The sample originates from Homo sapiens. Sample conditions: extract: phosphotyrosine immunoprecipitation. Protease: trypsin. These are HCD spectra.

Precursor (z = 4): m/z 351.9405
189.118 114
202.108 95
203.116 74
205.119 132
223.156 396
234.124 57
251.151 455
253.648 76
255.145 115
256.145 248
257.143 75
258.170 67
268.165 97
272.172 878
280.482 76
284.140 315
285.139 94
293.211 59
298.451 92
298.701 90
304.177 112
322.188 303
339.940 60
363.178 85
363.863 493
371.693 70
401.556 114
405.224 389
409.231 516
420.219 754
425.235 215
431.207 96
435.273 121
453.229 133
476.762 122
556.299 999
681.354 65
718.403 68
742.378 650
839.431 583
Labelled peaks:
272.172  y2 +PR
409.231  y3 +H
205.119  y3^2+
556.299  y4 +F
742.378  y5 +W
371.693  y5^2+
839.431  y6 +P
420.219  y6^2+
280.482  y6^3+
476.762  y7^2+ +L
363.863  y8^3+ +H
401.556  y9^3+ +L
425.235  y10^3+ +A
453.229  b4
255.145  y2-17
363.178  y5-17^2+
223.156  internal LH-28
251.151  internal LH
256.145  internal PW-28
284.140  internal PW
322.188  internal ALH
431.207  internal PWF
435.273  internal ALHL
Best match: MALHLPWFHPR - 0.99
PTMs: none
Monoisotopic mass: 1403.7285 Da
Error: +3.1 ppm
Intensity explained: 82%
Protein match: CUB domain-containing protein 1 (CDCP1, Q9H5V8)
Location: 194-204
Precursor neutral mass: 1403.733 Da
Order not shown by the fragments: P10-R11